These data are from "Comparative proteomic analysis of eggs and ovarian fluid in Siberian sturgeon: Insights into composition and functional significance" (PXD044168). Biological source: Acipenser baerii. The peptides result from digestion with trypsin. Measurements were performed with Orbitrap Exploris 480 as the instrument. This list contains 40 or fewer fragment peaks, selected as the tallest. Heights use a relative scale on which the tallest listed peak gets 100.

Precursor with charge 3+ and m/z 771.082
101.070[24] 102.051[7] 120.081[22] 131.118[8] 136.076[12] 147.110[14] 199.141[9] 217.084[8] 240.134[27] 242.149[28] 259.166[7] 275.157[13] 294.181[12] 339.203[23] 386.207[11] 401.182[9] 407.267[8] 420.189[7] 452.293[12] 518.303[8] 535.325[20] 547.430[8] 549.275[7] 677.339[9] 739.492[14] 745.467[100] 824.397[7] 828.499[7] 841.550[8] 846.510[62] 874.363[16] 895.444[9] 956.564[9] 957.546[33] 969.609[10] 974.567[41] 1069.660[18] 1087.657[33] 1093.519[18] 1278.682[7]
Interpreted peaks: 147.110 is y1 +K; 294.181 is y2 +F; 407.267 is y3 +L; 535.325 is y4 +Q; 745.467 is y6 +PI; 846.510 is y7 +T; 974.567 is y8 +Q; 1087.657 is y9 +L; 386.207 is b4; 549.275 is b5 +Y; 824.397 is b7 +QF; 895.444 is b8 +A; 518.303 is y4-NH3; 828.499 is y7-H2O; 956.564 is y8-H2O; 957.546 is y8-NH3; 1069.660 is y9-H2O; 240.134 is b3-H2O; 217.084 is internal-SE; 242.149 is internal-IQ; 339.203 is internal-PIQ; 420.189 is internal-QYQ; 101.070 is imm(Q); 120.081 is imm(F); 136.076 is imm(Y)
Putative peptide: GSIQYQFASEILQTPIQLFK 0.99
Modifications: none; Intensity explained: 78%; Bonds covered: 12 of 19; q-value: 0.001; Neutral mass: 2310.224 Da; Residues whose order the peaks leave open: G1-Q4, Q6-F7, S9-I11, P15-I16